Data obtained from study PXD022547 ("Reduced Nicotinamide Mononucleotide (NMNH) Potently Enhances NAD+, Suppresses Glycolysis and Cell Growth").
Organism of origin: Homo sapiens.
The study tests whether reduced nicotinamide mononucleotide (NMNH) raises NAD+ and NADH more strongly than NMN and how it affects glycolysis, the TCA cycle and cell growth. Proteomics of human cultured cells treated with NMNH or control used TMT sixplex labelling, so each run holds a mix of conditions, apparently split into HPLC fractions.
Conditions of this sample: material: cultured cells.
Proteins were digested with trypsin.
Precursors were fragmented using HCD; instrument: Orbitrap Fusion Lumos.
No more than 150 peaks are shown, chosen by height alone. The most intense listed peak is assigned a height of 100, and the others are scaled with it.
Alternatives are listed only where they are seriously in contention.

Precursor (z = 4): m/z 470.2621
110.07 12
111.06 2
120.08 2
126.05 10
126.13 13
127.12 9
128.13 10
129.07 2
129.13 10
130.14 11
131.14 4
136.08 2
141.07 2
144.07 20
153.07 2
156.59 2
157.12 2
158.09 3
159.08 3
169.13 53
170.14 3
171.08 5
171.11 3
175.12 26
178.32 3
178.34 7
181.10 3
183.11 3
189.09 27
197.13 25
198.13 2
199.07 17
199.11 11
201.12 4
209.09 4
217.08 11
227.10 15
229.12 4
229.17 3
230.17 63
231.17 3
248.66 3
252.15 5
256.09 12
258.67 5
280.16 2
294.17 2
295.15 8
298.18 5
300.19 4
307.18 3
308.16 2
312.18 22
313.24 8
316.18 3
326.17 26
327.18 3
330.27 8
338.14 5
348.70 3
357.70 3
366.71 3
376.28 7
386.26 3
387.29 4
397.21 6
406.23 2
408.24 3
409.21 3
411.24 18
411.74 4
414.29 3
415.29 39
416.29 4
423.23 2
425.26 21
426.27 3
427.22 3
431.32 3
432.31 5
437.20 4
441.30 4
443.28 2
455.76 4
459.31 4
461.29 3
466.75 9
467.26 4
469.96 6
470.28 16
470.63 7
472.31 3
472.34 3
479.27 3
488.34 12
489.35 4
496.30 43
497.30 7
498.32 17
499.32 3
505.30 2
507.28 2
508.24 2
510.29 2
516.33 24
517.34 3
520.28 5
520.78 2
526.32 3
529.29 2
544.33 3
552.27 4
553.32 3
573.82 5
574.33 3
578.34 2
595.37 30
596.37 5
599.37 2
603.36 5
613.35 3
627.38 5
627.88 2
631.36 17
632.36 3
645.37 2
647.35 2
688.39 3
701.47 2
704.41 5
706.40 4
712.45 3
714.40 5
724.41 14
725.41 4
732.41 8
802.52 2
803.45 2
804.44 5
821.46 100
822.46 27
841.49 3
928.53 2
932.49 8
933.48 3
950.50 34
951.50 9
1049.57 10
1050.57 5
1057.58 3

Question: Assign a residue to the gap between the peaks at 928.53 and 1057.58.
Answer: The gap is 129.05, which matches glutamate (E), residue mass 129.04.

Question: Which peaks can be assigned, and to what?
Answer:
m/z 821.46: y7
m/z 230.17: intact tag
m/z 169.13: int PV-CO
m/z 496.30: y4
m/z 415.29: int GK(+229.16)
m/z 950.50: y8
m/z 595.37: y5
m/z 189.09: a2
m/z 822.46: y7 13C
m/z 326.17: int PVE
m/z 175.12: y1
m/z 197.13: int PV
m/z 516.33: int TGK(+229.16)
m/z 312.18: y2
m/z 425.26: y3
m/z 411.24: y7^2
m/z 498.32: int TGK(+229.16)-H2O
m/z 199.07: b2-H2O
m/z 631.36: b4
m/z 227.10: int EP
m/z 724.41: y6
m/z 126.13: reporter
m/z 110.07: Imm-H
m/z 256.09: b3-H2O
m/z 217.08: b2
m/z 199.11: int TP
m/z 130.14: reporter
m/z 129.13: reporter
m/z 1049.57: y9
m/z 128.13: reporter
m/z 127.12: reporter
m/z 951.50: y8 13C
m/z 466.75: y8-H2O^2
m/z 932.49: y8-H2O
m/z 732.41: b5
m/z 295.15: y2-NH3
m/z 497.30: y4 13C
m/z 397.21: int PEVA
m/z 804.44: y7-NH3
m/z 603.36: a4
m/z 1050.57: y9 13C
m/z 714.40: b5-H2O
m/z 596.37: y5 13C
m/z 573.82: y10^2
m/z 520.28: b8-H2O^2
m/z 131.14: reporter
m/z 201.12: int VE-CO
m/z 441.30: int K(+229.16)T-H2O
m/z 209.09: int EP-H2O
m/z 416.29: int GK(+229.16) 13C
m/z 459.31: int K(+229.16)T
m/z 467.26: y8-H2O^2 13C
m/z 411.74: y7^2 13C
m/z 387.29: int GK(+229.16)-CO
m/z 552.27: int PVEPE
m/z 725.41: y6 13C
m/z 706.40: y6-H2O
m/z 229.12: int VE
m/z 455.76: b7-H2O^2
m/z 357.70: b5-H2O^2
m/z 427.22: int TPVE
m/z 307.18: b4-H2O^2
m/z 170.14: int PV-CO 13C
m/z 426.27: y3 13C
m/z 316.18: b4^2
m/z 613.35: b4-H2O
m/z 517.34: int TGK(+229.16) 13C
m/z 632.36: b4 13C
m/z 171.11: int VA
m/z 431.32: int K(+229.16)T-CO
m/z 479.27: y4-NH3
m/z 499.32: int TGK(+229.16)-H2O 13C
m/z 159.08: int TG
m/z 231.17: intact tag 13C
m/z 158.09: y1-NH3
m/z 366.71: b5^2
m/z 181.10: int TP-H2O
m/z 1057.58: b8
m/z 327.18: int PVE 13C
m/z 408.24: y3-NH3
m/z 248.66: y4^2
m/z 928.53: b7
m/z 406.23: b6-H2O^2
m/z 198.13: int PV 13C
m/z 647.35: int PEVAIH
m/z 423.23: int PVEP
m/z 156.59: y2^2
m/z 578.34: y5-NH3
m/z 308.16: int PVE-H2O
m/z 294.17: y2-H2O
m/z 803.45: y7-H2O
m/z 520.78: b8-H2O^2 13C
m/z 529.29: b8^2
m/z 510.29: int PEVAI
m/z 141.07: int TG-H2O

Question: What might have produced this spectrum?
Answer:
  DTGK(+229.16)TPVEPEVAIHR: 99%

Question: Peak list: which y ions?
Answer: y1, y2, y3, y4, y5, y6, y7, y8, y9 and y10.

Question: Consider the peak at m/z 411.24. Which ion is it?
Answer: Identity of m/z 411.24: y7^2 - the last 7 residues (PEVAIHR), charge 2+.